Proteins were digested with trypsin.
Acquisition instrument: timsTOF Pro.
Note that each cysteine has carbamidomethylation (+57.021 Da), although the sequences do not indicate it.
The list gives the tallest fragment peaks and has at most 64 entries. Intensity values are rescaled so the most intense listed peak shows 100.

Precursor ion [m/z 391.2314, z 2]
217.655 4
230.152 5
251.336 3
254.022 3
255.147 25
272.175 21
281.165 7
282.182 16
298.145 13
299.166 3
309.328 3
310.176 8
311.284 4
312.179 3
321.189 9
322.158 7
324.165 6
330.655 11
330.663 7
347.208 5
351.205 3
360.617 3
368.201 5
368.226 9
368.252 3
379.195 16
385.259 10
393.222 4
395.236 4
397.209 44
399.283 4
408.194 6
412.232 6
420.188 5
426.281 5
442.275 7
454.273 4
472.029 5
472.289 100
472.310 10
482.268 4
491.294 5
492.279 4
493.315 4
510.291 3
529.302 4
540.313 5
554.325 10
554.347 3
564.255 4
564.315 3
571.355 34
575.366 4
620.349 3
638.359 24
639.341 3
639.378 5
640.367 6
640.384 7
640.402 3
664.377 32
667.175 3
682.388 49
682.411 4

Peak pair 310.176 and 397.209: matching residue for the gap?
It works out to 87.033, which fits serine (S) (residue mass 87.032).

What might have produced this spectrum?
[Gln->pyro-Glu]-QVVSLPR
Assignment confidence: very high, 98%

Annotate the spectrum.
- y2-NH3, 255.147
- y2, 272.175
- a3, 282.182
- b3, 310.176
- y3-NH3, 368.226
- b4-H2O, 379.195
- y3, 385.259
- b4, 397.209
- y4-H2O, 454.273
- y4, 472.289
- b5-H2O, 492.279
- b5, 510.291
- y5-NH3, 554.325
- y5, 571.355

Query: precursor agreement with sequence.
The m/z should be 391.2320 in theory, so the error is -1.5 ppm.

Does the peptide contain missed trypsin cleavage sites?
Zero missed sites.

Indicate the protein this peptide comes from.
receptor protein-tyrosine kinase (ephb4a, A0A8K9WLS4, Oncorhynchus mykiss), residues 16 to 22; the same sequence is also encoded elsewhere (other genes: 1).